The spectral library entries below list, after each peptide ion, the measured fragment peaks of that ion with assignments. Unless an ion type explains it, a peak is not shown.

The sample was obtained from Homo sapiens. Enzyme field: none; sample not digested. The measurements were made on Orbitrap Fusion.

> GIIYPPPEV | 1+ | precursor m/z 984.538
143.116,2%(a2)  167.117,3%(int. PP-CO)  171.113,4%(b2)  195.112,6%(int. PP)  199.107,3%(int. PE-CO)
227.102,13%(int. PE)  229.118,4%(y2-H2O)  233.128,2%(int. YP-CO)  247.128,2%(y2)  261.123,2%(int. YP)
284.197,7%(b3)  324.154,3%(int. PPE)  326.170,2%(y3-H2O)  344.181,26%(y3)  421.207,3%(int. PPPE)
441.233,100%(y4)  520.273,2%(y5-H2O)  538.286,80%(y5)  701.348,3%(y6)
Confidence in the match: confident, 99%

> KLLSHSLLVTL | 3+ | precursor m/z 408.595
132.102,62%(y1)  173.128,7%(int. LS-CO)  199.180,4%(int. LL-CO)  201.123,8%(int. LS)  207.088,3%(int. SH-H2O)
215.139,5%(y2-H2O)  225.098,16%(int. SH)  227.175,3%(int. LL)  233.149,28%(y2)  281.670,6%(b5-NH3++)
294.118,5%(int. SHS-H2O)  312.129,5%(int. SHS)  314.207,9%(y3-H2O)  320.172,5%(int. LSH-H2O)  325.189,4%(b6-NH3++)
338.182,10%(int. LSH)  355.270,3%(b3)  425.214,20%(int. LSHS)  437.779,3%(b8-H2O++)  442.303,5%(b4)
451.266,10%(int. LLSH)  561.348,3%(b5-H2O)  579.362,40%(b5)  648.382,74%(b6-H2O)  666.392,100%(b6)
751.479,82%(a7)  761.464,48%(b7-H2O)  764.463,7%(y7-H2O)  779.475,98%(b7)  864.563,41%(a8)
874.546,9%(b8-H2O)  892.559,50%(b8)
Confidence in the match: confident, 99%